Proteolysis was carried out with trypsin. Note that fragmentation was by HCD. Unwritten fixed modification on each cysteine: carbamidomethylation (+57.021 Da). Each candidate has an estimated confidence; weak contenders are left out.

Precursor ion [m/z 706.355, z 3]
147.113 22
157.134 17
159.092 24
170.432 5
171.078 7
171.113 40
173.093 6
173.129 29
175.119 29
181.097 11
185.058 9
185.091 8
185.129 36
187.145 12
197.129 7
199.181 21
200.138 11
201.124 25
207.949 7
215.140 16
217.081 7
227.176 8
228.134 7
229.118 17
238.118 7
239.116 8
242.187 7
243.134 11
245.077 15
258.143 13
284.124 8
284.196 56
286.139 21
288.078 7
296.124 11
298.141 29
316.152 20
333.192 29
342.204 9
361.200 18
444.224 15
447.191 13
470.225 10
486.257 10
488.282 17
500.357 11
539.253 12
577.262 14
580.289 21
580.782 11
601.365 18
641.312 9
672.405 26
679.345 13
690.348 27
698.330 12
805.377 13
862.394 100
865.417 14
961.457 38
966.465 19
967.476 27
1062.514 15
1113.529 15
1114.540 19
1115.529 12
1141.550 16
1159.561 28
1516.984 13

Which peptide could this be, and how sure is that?
GILLDSIMDPTVGDLDEWK
ID confidence: high, 99%

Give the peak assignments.
y1 at 147.113, y2 at 333.192, y4 at 577.262, y5 at 690.348, y6 at 805.377, y7 at 862.394, y8 at 961.457, y9 at 1062.514, y10 at 1159.561, y10^2 at 580.289, b2 at 171.113, b3 at 284.196, y3-18 at 444.224, y10-18 at 1141.550, int. TVG at 258.143, int. GDL at 286.139, int. LDS-18 at 298.141, int. LDS at 316.152, int. LLD at 342.204, int. DSIM at 447.191, int. PTVGD at 470.225, immonium W at 159.092

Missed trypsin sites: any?
No.

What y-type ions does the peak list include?
y1, y2, y4, y5, y6, y7, y8, y9 and y10.

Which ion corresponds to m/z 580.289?
The signal at m/z 580.289 is annotated y10^2: the last 10 residues (PTVGDLDEWK), charge 2+.

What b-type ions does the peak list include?
b2 and b3.